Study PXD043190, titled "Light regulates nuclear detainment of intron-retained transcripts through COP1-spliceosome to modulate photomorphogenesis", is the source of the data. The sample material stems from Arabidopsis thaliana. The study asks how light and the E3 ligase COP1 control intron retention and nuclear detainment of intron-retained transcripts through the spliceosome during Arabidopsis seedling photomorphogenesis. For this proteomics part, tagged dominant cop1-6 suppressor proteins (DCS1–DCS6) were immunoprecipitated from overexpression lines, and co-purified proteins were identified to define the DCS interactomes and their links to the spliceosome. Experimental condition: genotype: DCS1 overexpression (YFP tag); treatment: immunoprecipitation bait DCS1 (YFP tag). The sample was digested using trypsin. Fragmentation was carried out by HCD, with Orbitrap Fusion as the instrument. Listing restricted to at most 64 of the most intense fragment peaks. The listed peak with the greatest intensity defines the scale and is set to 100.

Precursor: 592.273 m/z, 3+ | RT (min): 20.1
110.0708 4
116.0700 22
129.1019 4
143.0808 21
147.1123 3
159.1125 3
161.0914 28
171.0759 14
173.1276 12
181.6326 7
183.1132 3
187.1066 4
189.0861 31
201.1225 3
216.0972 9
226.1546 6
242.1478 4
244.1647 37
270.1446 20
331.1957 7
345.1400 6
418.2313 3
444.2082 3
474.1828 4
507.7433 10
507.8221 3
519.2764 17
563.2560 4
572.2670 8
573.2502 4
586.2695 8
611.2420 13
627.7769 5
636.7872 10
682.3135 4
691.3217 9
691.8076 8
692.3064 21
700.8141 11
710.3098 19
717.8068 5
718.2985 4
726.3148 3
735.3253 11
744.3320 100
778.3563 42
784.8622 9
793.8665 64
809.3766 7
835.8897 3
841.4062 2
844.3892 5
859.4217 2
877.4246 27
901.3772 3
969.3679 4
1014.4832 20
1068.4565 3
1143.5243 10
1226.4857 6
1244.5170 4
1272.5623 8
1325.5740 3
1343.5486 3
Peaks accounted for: immonium H at 110.0708 | y1-H2O at 129.1019 | y1 at 147.1123 | int VS-CO at 159.1125 | a2 at 161.0914 | b2-H2O at 171.0759 | int TV-CO at 173.1276 | int TV-H2O at 183.1132 | int VS at 187.1066 | b2 at 189.0861 | int TV at 201.1225 | int SQ at 216.0972 | y2-H2O at 226.1546 | y2 at 244.1647 | b3-H2O at 270.1446 | y3 at 331.1957 | int SQE at 345.1400 | y4 at 418.2313 | int VSQE at 444.2082 | int SQEE at 474.1828 | y10++ at 507.7433 | y5 at 519.2764 | y11-H2O++ at 563.2560 | y11++ at 572.2670 | precursor-H2O+++ at 586.2695 | y12-H2O++ at 627.7769 | y12++ at 636.7872 | y7 at 691.3217 | y13-H2O++ at 691.8076 | y13-NH3++ at 692.3064 | y13++ at 700.8141 | y14-H2O++ at 735.3253 | y14++ at 744.3320 | y8 at 778.3563 | y15-H2O++ at 784.8622 | y15++ at 793.8665 | y16++ at 844.3892 | y9 at 877.4246 | y10 at 1014.4832 | y11 at 1143.5243 | y12 at 1272.5623
Top candidate: STVSQEEHVSGDTSSPK
Probability: 99%
Explained intensity: 80%
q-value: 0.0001
Precursor neutral mass: 1773.797 Da
Cleavage: one end was not made by the enzyme